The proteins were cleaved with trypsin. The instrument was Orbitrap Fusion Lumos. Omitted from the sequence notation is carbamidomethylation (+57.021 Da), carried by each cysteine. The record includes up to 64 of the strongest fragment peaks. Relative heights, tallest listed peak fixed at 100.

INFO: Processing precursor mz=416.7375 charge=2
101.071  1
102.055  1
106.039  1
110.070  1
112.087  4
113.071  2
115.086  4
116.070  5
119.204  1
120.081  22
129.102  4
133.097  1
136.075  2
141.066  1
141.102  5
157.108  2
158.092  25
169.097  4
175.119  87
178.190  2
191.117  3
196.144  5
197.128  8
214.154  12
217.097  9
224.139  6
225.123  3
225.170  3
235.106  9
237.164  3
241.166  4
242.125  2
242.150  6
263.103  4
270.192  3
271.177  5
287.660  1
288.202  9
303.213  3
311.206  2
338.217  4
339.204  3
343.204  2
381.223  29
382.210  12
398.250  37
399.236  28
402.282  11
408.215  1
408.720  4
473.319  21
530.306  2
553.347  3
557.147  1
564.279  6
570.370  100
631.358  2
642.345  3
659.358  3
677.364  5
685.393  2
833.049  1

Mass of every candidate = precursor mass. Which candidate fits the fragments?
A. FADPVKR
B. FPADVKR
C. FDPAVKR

C
The matched b and y ions number 5 for A, 5 for B and 9 for C.

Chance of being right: 0.99
Fragment ions: 570.370 is y5, 175.119 is y1, 158.092 is y1-NH3, 120.081 is Imm-F, 473.319 is y4, 402.282 is y3, 235.106 is a2, 141.102 is int PA-CO, 112.087 is Imm-R-NH3, 169.097 is int PA, 263.103 is b2, 553.347 is y5-NH3, 303.213 is y2, 237.164 is y4(2+), 685.393 is y6, 157.108 is y1-H2O, 343.204 is y6(2+)